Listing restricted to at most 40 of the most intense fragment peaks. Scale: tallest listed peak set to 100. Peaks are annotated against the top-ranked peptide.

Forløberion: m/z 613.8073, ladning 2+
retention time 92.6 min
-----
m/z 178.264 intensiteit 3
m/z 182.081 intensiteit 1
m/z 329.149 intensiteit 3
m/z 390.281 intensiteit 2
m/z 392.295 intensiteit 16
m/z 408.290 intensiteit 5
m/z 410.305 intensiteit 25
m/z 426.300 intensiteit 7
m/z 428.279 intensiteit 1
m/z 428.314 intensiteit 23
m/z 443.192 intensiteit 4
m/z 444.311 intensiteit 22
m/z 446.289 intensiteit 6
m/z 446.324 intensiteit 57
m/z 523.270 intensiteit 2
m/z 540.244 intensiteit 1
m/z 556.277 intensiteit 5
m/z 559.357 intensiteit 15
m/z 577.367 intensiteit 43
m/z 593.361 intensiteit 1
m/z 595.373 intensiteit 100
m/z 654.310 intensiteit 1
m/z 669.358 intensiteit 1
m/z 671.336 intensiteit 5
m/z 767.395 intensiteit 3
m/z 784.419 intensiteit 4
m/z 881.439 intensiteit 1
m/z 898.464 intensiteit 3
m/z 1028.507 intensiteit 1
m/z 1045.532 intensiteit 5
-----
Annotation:
- y_1+ +Y, 182.081
- y_2+ +F, 329.149
- y_3+ +N, 443.192
- y_4+ +L, 556.277
- y_5+ +L, 669.358
- b_6+, 671.336
- b_7+ +L, 784.419
- b_8+ +N, 898.464
- b_9+ +F, 1045.532
- b_5-H2O+, 540.244
- b_6-NH3+, 654.310
- b_7-NH3+, 767.395
- b_8-NH3+, 881.439
- b_9-NH3+, 1028.507
Candidates, best first:
1) NELSNLLNFY (0.90)
Chemical formula: C56H83N13O18
Precursor mass error: +1.7 ppm
Intensity explained: 10%
Cleavages seen: 5 of 9
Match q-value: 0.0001
Protein: Probable E3 ubiquitin-protein ligase HERC6 (HERC6, Q8IVU3)
Location: 587-596
Protein's organism: Homo sapiens

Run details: The sample was sourced from Homo sapiens. Recorded for this sample: material: brain tumor tissue; clinical group: medulloblastoma; extract: HLA class I immunoprecipitation (W6/32). The peptides were analyzed without enzymatic digestion. The instrument in this experiment was Orbitrap Fusion Lumos; ions were fragmented by CID.